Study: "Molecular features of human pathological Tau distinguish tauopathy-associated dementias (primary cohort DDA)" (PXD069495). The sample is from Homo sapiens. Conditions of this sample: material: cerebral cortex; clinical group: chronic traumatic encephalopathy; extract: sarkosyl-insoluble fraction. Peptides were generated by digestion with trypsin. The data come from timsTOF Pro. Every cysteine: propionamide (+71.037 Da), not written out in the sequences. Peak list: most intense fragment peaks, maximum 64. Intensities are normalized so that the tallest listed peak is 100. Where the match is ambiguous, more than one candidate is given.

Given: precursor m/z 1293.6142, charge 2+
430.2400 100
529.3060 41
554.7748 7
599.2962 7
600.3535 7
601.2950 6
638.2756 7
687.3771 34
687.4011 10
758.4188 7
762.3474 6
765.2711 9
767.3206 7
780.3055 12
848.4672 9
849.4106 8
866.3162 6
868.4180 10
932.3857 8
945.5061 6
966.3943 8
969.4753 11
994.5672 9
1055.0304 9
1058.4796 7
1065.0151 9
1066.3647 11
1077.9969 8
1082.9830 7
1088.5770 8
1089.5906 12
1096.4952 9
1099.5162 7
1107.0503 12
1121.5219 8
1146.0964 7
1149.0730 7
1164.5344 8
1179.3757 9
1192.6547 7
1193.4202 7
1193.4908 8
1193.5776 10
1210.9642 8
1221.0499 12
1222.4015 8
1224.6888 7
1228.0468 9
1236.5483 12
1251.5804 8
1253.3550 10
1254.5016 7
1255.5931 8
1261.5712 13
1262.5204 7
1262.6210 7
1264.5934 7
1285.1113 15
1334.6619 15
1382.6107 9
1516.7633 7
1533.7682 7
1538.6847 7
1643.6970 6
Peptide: DSSLTEM(ox)SVSSISSAGSSVASAVPSAR
Confidence: 0.90
Other possibilities: -
Mods: oxidation on M7; Calculated mass: 2585.2127 Da; Precursor error: +0.5 ppm; Cleavages seen: 10 of 26; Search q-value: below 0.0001; Measured neutral mass: 2585.214 Da
Assignments:
mz,ion
430.2400,y(4)
529.3060,y(5)
600.3535,y(6)
687.3771,y(7)
758.4188,y(8)
780.3055,b(7)
966.3943,b(9)
1088.5770,y(12)
1149.0730,y(24)^2
1285.1113,p-NH3^2
1516.7633,y(17)-NH3
1533.7682,y(17)